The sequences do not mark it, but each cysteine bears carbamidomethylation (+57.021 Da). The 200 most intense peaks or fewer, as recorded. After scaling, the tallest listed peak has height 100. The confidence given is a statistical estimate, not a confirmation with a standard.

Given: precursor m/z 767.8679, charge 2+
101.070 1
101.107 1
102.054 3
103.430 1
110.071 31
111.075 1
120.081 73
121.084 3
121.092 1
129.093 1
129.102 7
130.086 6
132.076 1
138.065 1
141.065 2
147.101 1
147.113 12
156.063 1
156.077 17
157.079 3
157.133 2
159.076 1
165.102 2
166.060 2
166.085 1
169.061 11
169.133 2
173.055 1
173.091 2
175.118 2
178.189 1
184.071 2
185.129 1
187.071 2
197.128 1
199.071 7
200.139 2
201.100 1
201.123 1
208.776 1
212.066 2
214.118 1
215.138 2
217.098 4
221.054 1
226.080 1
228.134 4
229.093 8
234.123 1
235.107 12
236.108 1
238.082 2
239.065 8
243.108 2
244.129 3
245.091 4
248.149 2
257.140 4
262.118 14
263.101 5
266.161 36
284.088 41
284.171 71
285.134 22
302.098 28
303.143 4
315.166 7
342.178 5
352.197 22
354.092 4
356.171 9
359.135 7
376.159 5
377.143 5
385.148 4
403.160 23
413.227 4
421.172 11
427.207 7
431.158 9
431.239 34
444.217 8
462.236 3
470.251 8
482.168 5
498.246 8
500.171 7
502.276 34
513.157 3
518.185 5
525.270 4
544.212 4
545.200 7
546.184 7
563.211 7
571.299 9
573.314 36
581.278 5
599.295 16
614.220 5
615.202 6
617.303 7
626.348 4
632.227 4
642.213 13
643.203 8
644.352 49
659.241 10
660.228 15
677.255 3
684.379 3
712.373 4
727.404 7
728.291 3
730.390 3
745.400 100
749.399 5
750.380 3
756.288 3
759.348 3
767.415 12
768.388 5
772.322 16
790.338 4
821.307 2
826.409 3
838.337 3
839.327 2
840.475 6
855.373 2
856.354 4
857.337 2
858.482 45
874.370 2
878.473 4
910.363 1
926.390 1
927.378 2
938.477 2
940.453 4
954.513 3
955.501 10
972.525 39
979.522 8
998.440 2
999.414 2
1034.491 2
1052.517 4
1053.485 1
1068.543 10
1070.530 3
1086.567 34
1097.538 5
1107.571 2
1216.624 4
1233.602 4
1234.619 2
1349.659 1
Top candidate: EGDFNNLTAAAFHK (prob. 0.99)
Elemental formula: C68H99N19O22; Calculated mass: 1533.7212 Da; Precursor mass error: +0.0 ppm; Matched intensity: 69%; Backbone bonds with an ion: 12 of 13; Observed mass: 1533.721 Da
Assignments:
mz,ion
745.400,y7
120.081,F immonium
284.171,y2
644.352,y6
858.482,y8
284.088,b3-H2O
972.525,y9
266.161,y2-H2O
573.314,y5
1086.567,y10
431.239,y3
502.276,y4
110.071,H immonium
302.098,b3
285.134,int(FH)
772.322,b7-H2O
660.228,b6-NH3
262.118,int(FN)
235.107,int(DF-CO)
147.113,y1
169.061,b2-H2O
659.241,b6-H2O
955.501,y9-NH3
356.171,int(AFH)
431.158,b4-H2O
229.093,int(NN)
427.207,int(AAFH)
129.102,y1-H2O
563.211,b5
545.200,b5-H2O
315.166,int(TAAA)
546.184,b5-NH3
840.475,y8-H2O
130.086,y1-NH3
342.178,int(NNL)
376.159,int(FNN)
377.143,int(DFN)
263.101,int(DF)
257.140,int(FH-CO)
790.338,b7
228.134,int(NL)
413.227,y3-H2O
102.054,a1
121.084,F immonium isotope
954.513,y9-H2O
759.348,precursor-NH3++
244.129,int(TAA)
677.255,b6
200.139,int(NL-CO)
173.091,int(TA)
215.138,int(LT)
187.071,b2
159.076,a2
236.108,int(DF-CO) isotope
111.075,H immonium isotope
173.055,int(GD)
214.118,int(AAA)
234.123,int(FN-CO)
197.128,int(LT-H2O)
201.100,int(NN-CO)
101.107,K immonium

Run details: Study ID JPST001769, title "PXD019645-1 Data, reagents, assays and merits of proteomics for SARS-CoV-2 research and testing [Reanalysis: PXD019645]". Protease: trypsin. The mass spectrometer was Orbitrap Fusion Lumos.